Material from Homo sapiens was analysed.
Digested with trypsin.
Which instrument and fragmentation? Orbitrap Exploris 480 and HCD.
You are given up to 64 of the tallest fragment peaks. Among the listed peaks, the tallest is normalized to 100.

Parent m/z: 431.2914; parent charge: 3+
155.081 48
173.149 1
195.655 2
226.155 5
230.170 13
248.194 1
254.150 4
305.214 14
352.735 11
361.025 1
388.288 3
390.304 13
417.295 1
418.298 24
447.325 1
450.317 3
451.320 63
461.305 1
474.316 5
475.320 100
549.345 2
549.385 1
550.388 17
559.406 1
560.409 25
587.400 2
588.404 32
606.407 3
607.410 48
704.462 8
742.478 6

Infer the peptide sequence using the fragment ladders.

Taking the precursor at m/z 431.2914 with its charge of 3+, we get a neutral mass of 1290.852 Da.

Here is the y series, read from the C-terminus and starting from water plus a proton (19.018):
y1 451.320: +432.302 = K(+304.21)
y2 550.388: +99.068 = V
y3 607.410: +57.022 = G
y4 704.462: +97.052 = P
From the last y ion to the intact peptide (MH+): 587.40 = an unresolved gap

b ions read from the N-terminal end; the starting point is a proton (1.007):
b1 418.298: +417.291 = L/I with the terminal +304.21
b2 475.320: +57.022 = G
b3 588.404: +113.084 = L/I
b5 742.478: +154.074 = perhaps G + P (order unknown)
From the end of the b ladder to the whole peptide (MH+, less water): 531.37 = perhaps K(+304.21) + V (order unknown)

Assigned peptide (+304.21)-IGIPGVK(+304.21), theoretical mass 1290.852 Da. The mass differences alone cannot distinguish L from I.

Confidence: very high, 99%
Assignments:
m/z 451.320: y1 +K(+304.21)
m/z 550.388: y2 +V
m/z 607.410: y3 +G
m/z 704.462: y4 +P
m/z 352.735: y4++
m/z 418.298: b1 +(+304.21)-I
m/z 475.320: b2 +G
m/z 588.404: b3 +I
m/z 742.478: b5 +PG
m/z 390.304: a1
m/z 447.325: a2
m/z 560.409: a3
m/z 155.081: int PG
m/z 254.150: int PGV
m/z 305.214: cleaved tag